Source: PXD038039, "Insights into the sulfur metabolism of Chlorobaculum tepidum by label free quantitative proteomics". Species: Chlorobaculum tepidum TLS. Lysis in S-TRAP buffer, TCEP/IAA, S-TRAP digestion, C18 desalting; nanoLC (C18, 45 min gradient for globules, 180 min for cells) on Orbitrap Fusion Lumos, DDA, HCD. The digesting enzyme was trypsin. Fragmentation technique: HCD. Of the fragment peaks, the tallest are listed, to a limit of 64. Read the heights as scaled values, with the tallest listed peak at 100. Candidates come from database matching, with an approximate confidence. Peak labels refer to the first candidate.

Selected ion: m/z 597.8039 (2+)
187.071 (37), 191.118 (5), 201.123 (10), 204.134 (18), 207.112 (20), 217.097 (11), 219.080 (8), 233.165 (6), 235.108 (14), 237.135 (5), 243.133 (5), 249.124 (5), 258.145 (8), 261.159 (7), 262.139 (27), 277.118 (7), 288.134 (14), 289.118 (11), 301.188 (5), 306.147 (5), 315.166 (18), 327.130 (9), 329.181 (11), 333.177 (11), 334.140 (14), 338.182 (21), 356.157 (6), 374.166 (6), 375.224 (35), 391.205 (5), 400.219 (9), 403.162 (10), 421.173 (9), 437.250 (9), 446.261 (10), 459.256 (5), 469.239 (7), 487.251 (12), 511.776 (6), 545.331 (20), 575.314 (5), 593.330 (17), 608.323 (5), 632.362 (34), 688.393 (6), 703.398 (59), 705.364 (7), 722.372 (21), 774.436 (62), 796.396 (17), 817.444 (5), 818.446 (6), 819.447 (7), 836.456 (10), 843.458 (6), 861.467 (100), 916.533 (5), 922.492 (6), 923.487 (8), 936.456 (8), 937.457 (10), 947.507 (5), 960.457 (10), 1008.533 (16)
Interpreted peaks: 861.467 (y9) | 774.436 (y8) | 703.398 (y7) | 187.071 (b2) | 375.224 (y3) | 632.362 (y6) | 262.139 (y2) | 545.331 (y5) | 207.112 (FS-CO internal) | 1008.533 (y10) | 235.108 (FS internal) | 334.140 (b3) | 217.097 (FS-H2O internal) | 329.181 (ASGI internal) | 403.162 (b4-H2O) | 421.173 (b4) | 258.145 (SGI internal) | 843.458 (y9-H2O) | 306.147 (a3)
Proposed sequence: DAFSAASGIIDK (confidence 99%)
Modified residues: none
Calculated monoisotopic mass: 1193.5928 Da
Matched intensity: 56%
Bonds covered: 8 of 11
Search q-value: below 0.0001
Residues the ladder does not order: D1-A2, G8-I9, D11-K12